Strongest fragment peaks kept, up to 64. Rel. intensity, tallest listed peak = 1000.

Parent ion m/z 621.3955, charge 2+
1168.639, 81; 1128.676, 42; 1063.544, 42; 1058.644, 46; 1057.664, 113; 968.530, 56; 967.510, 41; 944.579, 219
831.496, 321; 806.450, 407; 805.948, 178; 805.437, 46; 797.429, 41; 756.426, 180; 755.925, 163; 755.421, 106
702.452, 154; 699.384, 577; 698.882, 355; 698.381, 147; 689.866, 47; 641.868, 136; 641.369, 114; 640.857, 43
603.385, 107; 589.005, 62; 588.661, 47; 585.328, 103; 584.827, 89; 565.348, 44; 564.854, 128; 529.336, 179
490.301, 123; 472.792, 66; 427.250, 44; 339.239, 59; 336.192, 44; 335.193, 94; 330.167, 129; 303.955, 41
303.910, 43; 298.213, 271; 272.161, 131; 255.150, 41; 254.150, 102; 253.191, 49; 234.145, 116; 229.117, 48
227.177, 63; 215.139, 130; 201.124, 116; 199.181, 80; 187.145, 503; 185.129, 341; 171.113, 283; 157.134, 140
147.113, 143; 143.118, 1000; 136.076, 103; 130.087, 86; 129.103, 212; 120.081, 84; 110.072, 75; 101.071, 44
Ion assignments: {"y1 +K": 147.113, "y4 +SQK": 490.301, "y5 +L": 603.385, "y6 +V": 702.452, "y7 +E": 831.496, "y8 +L": 944.579, "y8(2+)": 472.792, "y9 +L": 1057.664, "y9(2+)": 529.336, "y10(2+) +A": 564.854, "b2 +IA": 185.129, "b3 +L": 298.213, "y1-18": 129.103, "y1-17": 130.087, "a2": 157.134, "imm. Q": 101.071}
Top hit: IALLEVLSQKK (0.99)
Modifications: none
Elemental formula: C57H104N14O16
Precursor mass error: +0.8 ppm
Explained intensity: 29%
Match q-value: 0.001
Protein match: Filamin-A (Flna, Q8BTM8)
Species: Mus musculus
Observed mass: 1240.776 Da

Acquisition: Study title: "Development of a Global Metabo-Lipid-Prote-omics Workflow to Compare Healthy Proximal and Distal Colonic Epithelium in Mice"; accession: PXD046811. Organism(s): Mus musculus. Protein cleavage by trypsin. Instrument = Q Exactive HF-X; fragmentation = HCD.